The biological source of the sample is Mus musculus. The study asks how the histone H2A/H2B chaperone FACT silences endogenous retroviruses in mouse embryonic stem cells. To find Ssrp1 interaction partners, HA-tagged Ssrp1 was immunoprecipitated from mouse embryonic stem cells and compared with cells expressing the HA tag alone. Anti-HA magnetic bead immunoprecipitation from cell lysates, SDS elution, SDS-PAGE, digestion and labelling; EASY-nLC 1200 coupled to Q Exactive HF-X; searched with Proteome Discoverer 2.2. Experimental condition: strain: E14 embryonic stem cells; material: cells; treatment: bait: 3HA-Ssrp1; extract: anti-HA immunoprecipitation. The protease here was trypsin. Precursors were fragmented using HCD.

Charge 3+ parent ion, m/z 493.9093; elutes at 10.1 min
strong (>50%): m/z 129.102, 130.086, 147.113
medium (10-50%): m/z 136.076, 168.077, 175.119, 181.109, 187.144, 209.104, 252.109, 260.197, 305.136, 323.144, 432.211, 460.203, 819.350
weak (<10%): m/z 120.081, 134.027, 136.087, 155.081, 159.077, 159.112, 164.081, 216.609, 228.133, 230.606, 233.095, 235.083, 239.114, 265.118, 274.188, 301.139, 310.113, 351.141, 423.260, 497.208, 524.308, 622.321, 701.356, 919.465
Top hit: HANHTGSNHTYLK
Confidence: almost certain
Not ruled out: none
Formula: C63H94N22O20 | Theoretical neutral mass: 1478.7015 Da | Intensity explained: 75% | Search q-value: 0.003 | Order not shown by the fragments: H1-A2, G6-N8
Ion assignments: y1-H2O+ 129.102, y1-NH3+ 130.086, imm(Y) 136.076, y1+ 147.113, int TG 159.077, a2+ 181.109, b2+ 209.104, b4++ 230.606, int HT 239.114, int NH 252.109, y2+ 260.197, int TY 265.118, b3-H2O+ 305.136, b3+ 323.144, y3+ 423.260, a4+ 432.211, b4+ 460.203, y4+ 524.308, b8+ 819.350, y8+ 919.465